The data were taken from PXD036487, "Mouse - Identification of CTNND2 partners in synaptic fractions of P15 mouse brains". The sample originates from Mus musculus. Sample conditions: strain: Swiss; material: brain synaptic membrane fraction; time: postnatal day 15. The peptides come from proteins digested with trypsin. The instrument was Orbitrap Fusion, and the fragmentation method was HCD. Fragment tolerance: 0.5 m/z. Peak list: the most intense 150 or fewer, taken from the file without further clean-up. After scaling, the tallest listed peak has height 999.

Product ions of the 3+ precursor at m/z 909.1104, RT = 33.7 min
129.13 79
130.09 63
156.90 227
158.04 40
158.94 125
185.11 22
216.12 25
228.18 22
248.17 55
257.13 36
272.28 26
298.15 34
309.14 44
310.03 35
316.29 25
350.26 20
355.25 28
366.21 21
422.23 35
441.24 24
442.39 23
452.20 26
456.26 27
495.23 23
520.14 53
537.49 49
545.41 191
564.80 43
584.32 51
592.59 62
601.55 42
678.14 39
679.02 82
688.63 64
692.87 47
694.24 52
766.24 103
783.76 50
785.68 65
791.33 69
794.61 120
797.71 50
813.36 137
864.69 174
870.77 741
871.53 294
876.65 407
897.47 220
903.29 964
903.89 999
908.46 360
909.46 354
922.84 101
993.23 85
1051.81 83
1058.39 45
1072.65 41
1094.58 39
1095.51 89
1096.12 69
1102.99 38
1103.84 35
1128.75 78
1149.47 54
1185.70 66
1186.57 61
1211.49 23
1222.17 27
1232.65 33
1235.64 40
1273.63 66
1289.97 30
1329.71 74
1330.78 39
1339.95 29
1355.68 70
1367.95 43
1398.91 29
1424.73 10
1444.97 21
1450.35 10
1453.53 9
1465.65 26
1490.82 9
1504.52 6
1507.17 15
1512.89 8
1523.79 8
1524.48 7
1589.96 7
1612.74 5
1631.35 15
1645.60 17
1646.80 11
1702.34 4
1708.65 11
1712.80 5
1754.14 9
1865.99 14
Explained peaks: 248.17 [y2], 257.13 [b2], 441.24 [b7^2], 545.41 [y5], 694.24 [y17^2], 766.24 [y19^2], 794.61 [y20^2], 864.69 [b21-H3PO4^2], 876.65 [precursor-H3PO4^3], 903.29 [precursor-H2O^3], 922.84 [y23^2], 1051.81 [y25^2], 1095.51 [y26^2], 1128.75 [y13], 1185.70 [y14], 1186.57 [y14 iso1], 1329.71 [y16], 1330.78 [y16 iso1], 1355.68 [b15-H3PO4]
Best hit: QQS[+79.9663]LSKEGSIGGSGGSGGGGGGGLKPSITK - 0.90; alternatively QQSLS[+79.9663]KEGSIGGSGGSGGGGGGGLKPSITK - 0.05
The site of the modification is ambiguous.
PTMs: phosphorylation on S3 | Explained intensity: 32% | Backbone bonds with an ion: 12 of 29 | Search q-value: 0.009 | Species: Mus musculus